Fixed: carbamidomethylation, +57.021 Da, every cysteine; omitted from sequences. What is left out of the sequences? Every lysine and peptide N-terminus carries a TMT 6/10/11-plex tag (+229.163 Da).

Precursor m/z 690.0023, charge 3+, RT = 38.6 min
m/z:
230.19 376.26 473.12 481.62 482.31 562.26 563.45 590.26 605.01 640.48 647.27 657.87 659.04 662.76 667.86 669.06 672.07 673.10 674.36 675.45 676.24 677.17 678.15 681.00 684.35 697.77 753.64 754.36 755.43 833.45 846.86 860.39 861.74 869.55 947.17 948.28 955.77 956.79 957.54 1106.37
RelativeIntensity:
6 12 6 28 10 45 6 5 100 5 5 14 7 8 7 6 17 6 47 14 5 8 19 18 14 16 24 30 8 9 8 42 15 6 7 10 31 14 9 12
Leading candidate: TVEDADMDREDGEK
Reliability: confident
Modifications: only the fixed ones; Elemental formula: C78[13C]8H140N20[15N]2O34S; Monoisotopic mass: 2066.9832 Da; Precursor error: +0.9 ppm; From protein: Anaphase-promoting complex subunit 5 (Anapc5, Q8BTZ4); Residues: 157-170
Interpreted peaks:
376.26	y1
562.26	y3
563.45	y3 isotope
605.01	y8 2+
662.76	y9 2+
674.36	b4
675.45	b4 isotope
684.35	precursor-H2O 3+
697.77	y10 2+
753.64	b11 2+
846.86	b13 2+
860.39	b6
869.55	y13 2+
1106.37	b8

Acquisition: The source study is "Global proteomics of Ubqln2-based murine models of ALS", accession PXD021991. Organisms in this study: Homo sapiens and Mus musculus. Sample details: material: hippocampus; tmt channels: Ubqln2 knockout and wild type littermates mixed; method: TMT10-plex SPS-MS3, Orbitrap Fusion; fraction: 4. Enzyme used for proteolysis: trypsin. The fragments were produced by CID. Fragment masses are of low resolution, good to about 0.5 m/z.